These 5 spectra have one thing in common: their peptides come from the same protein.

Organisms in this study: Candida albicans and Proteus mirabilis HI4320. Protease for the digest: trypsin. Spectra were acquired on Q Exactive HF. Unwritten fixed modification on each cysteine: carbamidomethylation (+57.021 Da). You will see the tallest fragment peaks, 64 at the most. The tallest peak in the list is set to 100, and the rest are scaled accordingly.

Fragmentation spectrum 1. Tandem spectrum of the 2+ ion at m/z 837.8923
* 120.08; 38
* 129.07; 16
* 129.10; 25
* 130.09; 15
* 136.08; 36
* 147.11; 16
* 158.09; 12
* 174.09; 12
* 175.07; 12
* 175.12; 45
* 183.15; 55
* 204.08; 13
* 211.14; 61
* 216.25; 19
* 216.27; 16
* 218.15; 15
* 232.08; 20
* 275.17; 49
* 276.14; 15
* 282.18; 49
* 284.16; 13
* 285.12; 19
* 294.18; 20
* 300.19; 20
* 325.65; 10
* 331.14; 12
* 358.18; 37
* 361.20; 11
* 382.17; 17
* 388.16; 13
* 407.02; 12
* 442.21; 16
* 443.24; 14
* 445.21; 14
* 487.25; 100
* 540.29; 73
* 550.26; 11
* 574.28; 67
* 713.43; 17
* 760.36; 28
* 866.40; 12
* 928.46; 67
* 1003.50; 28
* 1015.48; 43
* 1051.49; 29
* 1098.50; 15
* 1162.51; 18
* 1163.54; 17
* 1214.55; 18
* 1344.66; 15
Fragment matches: y1-H2O (129.10) | y1-NH3 (130.09) | y1 (147.11) | b2 (175.07) | y2 (218.15) | y3 (275.17) | b3-H2O (285.12) | internal-PLM[Oxidation] (358.18) | b4-H2O (382.17) | internal-SPAW (442.21) | internal-PLM[Oxidation]S (445.21) | y5 (487.25) | y6 (574.28) | y7 (760.36) | y9 (928.46) | y10 (1015.48) | y11 (1162.51)
Potential peptides:
#1 SSQPLM[Oxidation]SPAWSPDGAK | firm, 99%

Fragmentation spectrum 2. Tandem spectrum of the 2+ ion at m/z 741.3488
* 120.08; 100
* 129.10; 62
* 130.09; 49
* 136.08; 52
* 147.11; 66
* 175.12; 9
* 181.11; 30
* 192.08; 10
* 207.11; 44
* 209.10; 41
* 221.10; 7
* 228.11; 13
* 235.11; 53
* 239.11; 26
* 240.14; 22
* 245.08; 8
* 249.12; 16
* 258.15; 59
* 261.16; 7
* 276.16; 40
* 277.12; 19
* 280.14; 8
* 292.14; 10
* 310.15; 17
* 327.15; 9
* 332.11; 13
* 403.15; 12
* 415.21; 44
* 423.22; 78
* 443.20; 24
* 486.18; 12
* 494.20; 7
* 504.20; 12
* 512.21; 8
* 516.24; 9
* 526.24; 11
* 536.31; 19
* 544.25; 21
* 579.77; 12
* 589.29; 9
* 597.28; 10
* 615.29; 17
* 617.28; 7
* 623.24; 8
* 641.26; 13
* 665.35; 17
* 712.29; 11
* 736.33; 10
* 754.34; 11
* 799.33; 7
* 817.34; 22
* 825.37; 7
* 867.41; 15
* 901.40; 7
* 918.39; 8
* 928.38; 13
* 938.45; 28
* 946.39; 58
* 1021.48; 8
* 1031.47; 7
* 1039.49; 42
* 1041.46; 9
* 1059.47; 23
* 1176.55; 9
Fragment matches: Imm-F (120.08) | y1-H2O (129.10) | y1-NH3 (130.09) | Imm-Y (136.08) | y1 (147.11) | internal-AH-CO (181.11) | a2 (207.11) | internal-AH (209.10) | internal-HT-H2O (221.10) | b2 (235.11) | internal-HT (239.11) | internal-DE (245.08) | internal-FE-CO (249.12) | y2-H2O (258.15) | internal-IF (261.16) | y2 (276.16) | internal-FE (277.12) | internal-AAH (280.14) | internal-AHT-H2O (292.14) | internal-AHT (310.15) | internal-SDE (332.11) | internal-ASDE (403.15) | a4 (415.21) | y3 (423.22) | b4 (443.20) | b5-H2O (526.24) | y4 (536.31) | b5 (544.25) | y10-H2O(2+) (579.77) | b6-H2O (597.28) | b6 (615.29) | y5 (665.35) | b8-H2O (799.33) | b8 (817.34) | y7 (867.41) | a9 (918.39) | b9-H2O (928.38) | y8 (938.45) | b9 (946.39) | y9-H2O (1021.48) | y9 (1039.49) | b10-H2O (1041.46) | b10 (1059.47) | y10 (1176.55)
Potential peptides:
#1 YAAHTASDEIFEK | firm, 99%

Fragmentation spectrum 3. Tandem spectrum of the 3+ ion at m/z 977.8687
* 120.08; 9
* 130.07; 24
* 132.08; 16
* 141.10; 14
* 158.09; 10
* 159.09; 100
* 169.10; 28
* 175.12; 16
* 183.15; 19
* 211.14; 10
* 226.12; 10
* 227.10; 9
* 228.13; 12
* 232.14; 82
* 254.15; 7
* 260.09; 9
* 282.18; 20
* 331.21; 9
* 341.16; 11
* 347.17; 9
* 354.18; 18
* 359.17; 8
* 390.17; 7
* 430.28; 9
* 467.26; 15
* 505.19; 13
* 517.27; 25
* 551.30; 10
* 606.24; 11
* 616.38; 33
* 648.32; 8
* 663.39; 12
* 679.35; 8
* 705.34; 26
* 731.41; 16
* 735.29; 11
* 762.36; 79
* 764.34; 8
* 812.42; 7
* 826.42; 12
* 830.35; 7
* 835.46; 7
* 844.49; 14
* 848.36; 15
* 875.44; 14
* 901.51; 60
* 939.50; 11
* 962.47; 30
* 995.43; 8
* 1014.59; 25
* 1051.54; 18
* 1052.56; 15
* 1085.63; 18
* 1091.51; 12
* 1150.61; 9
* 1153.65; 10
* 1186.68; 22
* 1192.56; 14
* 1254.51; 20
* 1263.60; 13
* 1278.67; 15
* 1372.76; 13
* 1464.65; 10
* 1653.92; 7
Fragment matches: internal-PA-CO (141.10) | y1-NH3 (158.09) | Imm-W (159.09) | internal-PA (169.10) | y1 (175.12) | a2 (183.15) | b2 (211.14) | internal-PQ (226.12) | internal-VQ (228.13) | y2 (232.14) | internal-PAL (282.18) | y3 (331.21) | internal-WTA-H2O (341.16) | internal-PQQ (354.18) | internal-WTA (359.17) | y4 (430.28) | b4 (467.26) | y6 (616.38) | b6 (663.39) | y7 (731.41) | b8 (835.46) | y8 (844.49) | y9 (901.51) | y10 (1014.59) | b10 (1051.54) | y11 (1085.63) | b11 (1150.61) | y12 (1186.68) | b12 (1278.67) | y13 (1372.76) | y16 (1653.92)
Potential peptides:
#1 LPQQPVTASEVQPALWTALGIDSVVVGR | firm, 99%

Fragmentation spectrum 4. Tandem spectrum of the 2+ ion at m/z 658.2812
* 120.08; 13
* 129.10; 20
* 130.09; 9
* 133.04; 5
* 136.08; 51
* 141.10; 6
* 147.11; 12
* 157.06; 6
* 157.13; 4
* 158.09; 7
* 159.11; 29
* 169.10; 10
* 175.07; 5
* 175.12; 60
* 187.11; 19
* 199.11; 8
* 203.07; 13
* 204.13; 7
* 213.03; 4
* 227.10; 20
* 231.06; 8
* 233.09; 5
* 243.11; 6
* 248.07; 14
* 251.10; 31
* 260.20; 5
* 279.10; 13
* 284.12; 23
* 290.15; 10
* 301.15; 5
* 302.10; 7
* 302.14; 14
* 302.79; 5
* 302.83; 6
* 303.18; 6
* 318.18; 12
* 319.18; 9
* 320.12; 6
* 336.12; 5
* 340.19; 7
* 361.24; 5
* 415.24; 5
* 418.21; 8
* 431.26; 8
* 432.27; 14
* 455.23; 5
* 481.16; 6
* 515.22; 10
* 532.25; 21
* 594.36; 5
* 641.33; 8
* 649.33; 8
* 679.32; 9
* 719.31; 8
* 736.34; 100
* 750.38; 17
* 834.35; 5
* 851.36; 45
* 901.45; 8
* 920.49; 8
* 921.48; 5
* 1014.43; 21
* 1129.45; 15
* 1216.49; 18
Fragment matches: Imm-F (120.08) | Imm-Y (136.08) | y1-NH3 (158.09) | a2 (159.11) | b2-H2O (169.10) | internal-SD-CO (175.07) | y1 (175.12) | b2 (187.11) | internal-SD (203.07) | internal-NQ (243.11) | internal-DY-CO (251.10) | internal-DY (279.10) | b3-H2O (284.12) | y2 (290.15) | b3 (302.14) | internal-DGF (320.12) | internal-YDG (336.12) | y3 (418.21) | internal-SDYD (481.16) | y4-NH3 (515.22) | y4 (532.25) | y5 (679.32) | y6-NH3 (719.31) | y6 (736.34) | y7-NH3 (834.35) | y7 (851.36) | y8 (1014.43) | y9 (1129.45) | y10 (1216.49)
Potential peptides:
#1 VSDYDGFNQDR | firm, 99%
Looks chimeric with: SCM[Oxidation]GLTGCATIK (2+, m/z 657.80): y1 (147.11) | b2 (248.07) | y2 (260.20) | y3 (361.24) | y6 (649.33) | y7 (750.38) | y9 (920.49)

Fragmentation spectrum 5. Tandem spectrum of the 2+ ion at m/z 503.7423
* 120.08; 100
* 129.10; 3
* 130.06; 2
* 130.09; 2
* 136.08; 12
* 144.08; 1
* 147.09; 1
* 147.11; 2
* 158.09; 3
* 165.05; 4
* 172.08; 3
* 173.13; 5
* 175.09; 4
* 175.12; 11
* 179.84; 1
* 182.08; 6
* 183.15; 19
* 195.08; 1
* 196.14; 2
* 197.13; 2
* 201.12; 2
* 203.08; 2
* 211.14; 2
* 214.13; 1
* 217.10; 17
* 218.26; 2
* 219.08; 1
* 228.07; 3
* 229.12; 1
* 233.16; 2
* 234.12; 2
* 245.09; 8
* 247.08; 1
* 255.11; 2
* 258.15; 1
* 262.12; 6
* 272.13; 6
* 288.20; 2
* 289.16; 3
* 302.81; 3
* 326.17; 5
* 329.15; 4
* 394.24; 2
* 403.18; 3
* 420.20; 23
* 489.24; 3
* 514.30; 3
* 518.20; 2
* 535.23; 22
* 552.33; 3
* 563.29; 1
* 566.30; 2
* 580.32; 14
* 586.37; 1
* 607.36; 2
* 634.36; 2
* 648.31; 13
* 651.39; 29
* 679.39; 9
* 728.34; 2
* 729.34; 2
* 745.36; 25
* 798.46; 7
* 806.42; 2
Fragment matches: Imm-F (120.08) | y1-NH3 (158.09) | y1 (175.12) | internal-PI-CO (183.15) | internal-ID-CO (201.12) | internal-PI (211.14) | internal-ID (229.12) | a2 (234.12) | b2-NH3 (245.09) | b2 (262.12) | y2-NH3 (272.13) | y2 (289.16) | internal-PID (326.17) | y3-NH3 (403.18) | y3 (420.20) | y4-NH3 (518.20) | y4 (535.23) | y5 (648.31) | y6-NH3 (728.34) | y6 (745.36)
Potential peptides:
#1 FNPIDMNR | firm, 99%

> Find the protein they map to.
Tol-Pal system protein TolB (tolB, B4ESS4, Proteus mirabilis).

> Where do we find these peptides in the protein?
FNPIDMNR (70-77), LPQQPVTASEVQPALWTALGIDSVVVGR (78-105), YAAHTASDEIFEK (145-157), VSDYDGFNQDR (186-196), SSQPLMSPAWSPDGAK (200-215).

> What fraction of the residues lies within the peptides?
The sequence coverage is 76 of 432 residues, equal to 18%.